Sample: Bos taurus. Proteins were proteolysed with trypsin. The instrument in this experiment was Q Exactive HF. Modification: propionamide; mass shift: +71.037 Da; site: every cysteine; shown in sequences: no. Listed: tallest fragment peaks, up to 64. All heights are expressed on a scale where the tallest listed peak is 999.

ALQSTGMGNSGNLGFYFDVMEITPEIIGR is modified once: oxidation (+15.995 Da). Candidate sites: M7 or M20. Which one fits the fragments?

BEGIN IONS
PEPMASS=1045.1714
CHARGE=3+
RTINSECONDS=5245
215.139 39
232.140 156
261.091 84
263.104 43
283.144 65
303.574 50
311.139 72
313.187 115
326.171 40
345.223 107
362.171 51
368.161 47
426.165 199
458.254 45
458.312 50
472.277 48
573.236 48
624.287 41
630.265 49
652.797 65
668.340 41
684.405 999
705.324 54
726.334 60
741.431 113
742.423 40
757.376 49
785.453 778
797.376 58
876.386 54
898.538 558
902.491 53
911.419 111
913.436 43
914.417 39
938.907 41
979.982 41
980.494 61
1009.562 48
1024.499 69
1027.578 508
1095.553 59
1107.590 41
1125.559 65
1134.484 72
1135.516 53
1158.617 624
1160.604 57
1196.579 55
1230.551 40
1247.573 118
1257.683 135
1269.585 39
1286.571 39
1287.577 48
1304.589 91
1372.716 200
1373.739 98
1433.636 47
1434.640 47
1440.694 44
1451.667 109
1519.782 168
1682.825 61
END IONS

Ion(s) y10 at 1158.617, y12 at 1372.716 and y13 at 1519.782: match for M7, no match for M20. ALQSTGM[Oxidation]GNSGNLGFYFDVMEITPEIIGR, modified at M7.

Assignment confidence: confident, 99%
What each peak is:
ion	m/z
internal IT	215.14
y2	232.14
internal ME	261.09
internal FD	263.10
internal FY-CO	283.14
internal FY	311.14
b3	313.19
y3	345.22
internal FDV	362.17
internal GFY	368.16
internal YFD	426.17
y4	458.31
internal FYFD	573.24
y6	684.41
b7	705.32
y7	785.45
b9	876.39
y8	898.54
y9-H2O	1009.56
y9	1027.58
b12	1134.48
y10	1158.62
b13-NH3	1230.55
b13	1247.57
y11	1257.68
b14-H2O	1286.57
b14-NH3	1287.58
b14	1304.59
y12	1372.72
b15-H2O	1433.64
b15-NH3	1434.64
b15	1451.67
y13	1519.78